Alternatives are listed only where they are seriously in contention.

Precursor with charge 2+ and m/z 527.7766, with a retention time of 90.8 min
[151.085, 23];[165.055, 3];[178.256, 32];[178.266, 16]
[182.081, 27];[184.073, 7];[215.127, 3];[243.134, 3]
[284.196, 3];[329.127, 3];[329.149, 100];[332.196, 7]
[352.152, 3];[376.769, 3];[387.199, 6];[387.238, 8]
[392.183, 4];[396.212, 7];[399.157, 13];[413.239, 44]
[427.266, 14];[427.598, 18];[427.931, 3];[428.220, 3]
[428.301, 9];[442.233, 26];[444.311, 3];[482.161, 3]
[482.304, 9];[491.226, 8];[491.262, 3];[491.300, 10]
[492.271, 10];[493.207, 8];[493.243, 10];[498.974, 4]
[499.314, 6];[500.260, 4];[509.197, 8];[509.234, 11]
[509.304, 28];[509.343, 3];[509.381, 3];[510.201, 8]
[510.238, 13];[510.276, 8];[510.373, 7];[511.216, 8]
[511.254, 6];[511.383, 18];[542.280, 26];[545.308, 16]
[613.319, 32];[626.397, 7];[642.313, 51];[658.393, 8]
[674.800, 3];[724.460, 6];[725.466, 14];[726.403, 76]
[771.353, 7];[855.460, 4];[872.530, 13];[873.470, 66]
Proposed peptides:
1. GLLEEALFY (confidence 0.99)
Modifications: none | Formula: C51H75N9O15 | Matched intensity: 51% | Cleavages seen: 6 of 8 | Source protein: Histone-lysine N-methyltransferase SMYD3 (SMYD3, Q9H7B4) | Protein positions: 342-350 | Neutral mass: 1053.539 Da
Ion assignments:
[151.085, 23] [unknown];[165.055, 3] [unknown];[178.256, 32] [unknown];[178.266, 16] [unknown]
[182.081, 27] [y1];[184.073, 7] [unknown];[215.127, 3] [unknown];[243.134, 3] [internal LE]
[284.196, 3] [b3];[329.127, 3] [unknown];[329.149, 100] [y2];[332.196, 7] [internal ALF]
[352.152, 3] [unknown];[376.769, 3] [unknown];[387.199, 6] [unknown];[387.238, 8] [unknown]
[392.183, 4] [unknown];[396.212, 7] [unknown];[399.157, 13] [unknown];[413.239, 44] [b4]
[427.266, 14] [unknown];[427.598, 18] [unknown];[427.931, 3] [unknown];[428.220, 3] [unknown]
[428.301, 9] [unknown];[442.233, 26] [y3];[444.311, 3] [unknown];[482.161, 3] [unknown]
[482.304, 9] [unknown];[491.226, 8] [unknown];[491.262, 3] [unknown];[491.300, 10] [unknown]
[492.271, 10] [unknown];[493.207, 8] [unknown];[493.243, 10] [unknown];[498.974, 4] [unknown]
[499.314, 6] [unknown];[500.260, 4] [unknown];[509.197, 8] [unknown];[509.234, 11] [unknown]
[509.304, 28] [unknown];[509.343, 3] [unknown];[509.381, 3] [unknown];[510.201, 8] [unknown]
[510.238, 13] [unknown];[510.276, 8] [unknown];[510.373, 7] [unknown];[511.216, 8] [unknown]
[511.254, 6] [unknown];[511.383, 18] [unknown];[542.280, 26] [b5];[545.308, 16] [unknown]
[613.319, 32] [b6];[626.397, 7] [unknown];[642.313, 51] [y5];[658.393, 8] [unknown]
[674.800, 3] [unknown];[724.460, 6] [unknown];[725.466, 14] [unknown];[726.403, 76] [b7]
[771.353, 7] [y6];[855.460, 4] [b8-H2O];[872.530, 13] [unknown];[873.470, 66] [b8]

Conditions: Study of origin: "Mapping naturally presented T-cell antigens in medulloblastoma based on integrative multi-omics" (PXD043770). The sample was taken from Homo sapiens. Sample details: material: brain tumor tissue; clinical group: medulloblastoma; extract: HLA class I immunoprecipitation (W6/32). The peptides were analyzed without enzymatic digestion. Instrument used: Orbitrap Fusion Lumos. Fragmentation used: CID.